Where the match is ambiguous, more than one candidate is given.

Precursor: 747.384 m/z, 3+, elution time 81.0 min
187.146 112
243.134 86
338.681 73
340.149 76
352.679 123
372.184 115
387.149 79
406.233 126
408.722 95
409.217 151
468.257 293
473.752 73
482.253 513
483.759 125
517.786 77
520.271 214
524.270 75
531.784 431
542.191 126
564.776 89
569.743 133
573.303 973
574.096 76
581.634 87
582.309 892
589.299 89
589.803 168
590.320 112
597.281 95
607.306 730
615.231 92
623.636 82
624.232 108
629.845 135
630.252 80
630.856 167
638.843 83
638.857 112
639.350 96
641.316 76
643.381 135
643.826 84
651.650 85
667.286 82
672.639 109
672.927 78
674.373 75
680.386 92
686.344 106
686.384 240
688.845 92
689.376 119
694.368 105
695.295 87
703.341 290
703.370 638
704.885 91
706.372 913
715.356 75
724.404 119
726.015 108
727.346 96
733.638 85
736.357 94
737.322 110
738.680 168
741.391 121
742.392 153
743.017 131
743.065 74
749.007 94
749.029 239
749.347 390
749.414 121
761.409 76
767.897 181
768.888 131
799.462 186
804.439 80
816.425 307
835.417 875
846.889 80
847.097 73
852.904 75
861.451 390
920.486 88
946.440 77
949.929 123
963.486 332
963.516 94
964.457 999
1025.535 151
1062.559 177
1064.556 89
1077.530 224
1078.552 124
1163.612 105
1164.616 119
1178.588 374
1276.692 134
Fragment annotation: 243.134 = internal IE, 406.233 = y4, 408.722 = b7(2+), 482.253 = b8(2+), 520.271 = y5, 531.784 = b9(2+), 573.303 = b10-H2O(2+), 582.309 = b10(2+), 589.299 = y6-H2O, 589.803 = y11(2+), 607.306 = y6, 629.845 = b11-H2O(2+), 638.857 = b11(2+), 694.368 = b12-H2O(2+), 703.341 = b6, 703.370 = b12(2+), 706.372 = y7, 741.391 = p-H2O(3+), 767.897 = b13(2+), 816.425 = b7, 835.417 = y8, 946.440 = y9-H2O, 963.486 = b8, 964.457 = y9, 1062.559 = b9, 1077.530 = y10, 1163.612 = b10, 1164.616 = b10+i, 1178.588 = y11, 1276.692 = b11
Peptide call: PPIEHELFVTLEEVSNGTTK
Probability: 99%
Modified residues: none; Molecular formula: C100H158N24O34; Intensity explained: 56%; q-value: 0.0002; Neutral mass: 2239.130 Da; Peptide ends: one end was not made by the enzyme; Stretches of unproven order: P1-E6, G17-K20

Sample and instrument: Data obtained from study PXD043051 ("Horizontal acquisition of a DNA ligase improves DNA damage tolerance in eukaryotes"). organism=Adineta vaga. Soluble protein extraction by Dounce lysis, dialysis, FASP tryptic digestion, nanoUHPLC (C18 25 cm) on timsTOF Pro (Bruker) nanoLC-MS/MS. Experimental condition: material: whole animal soluble protein extract. The protease here was trypsin. Instrument: timsTOF Pro.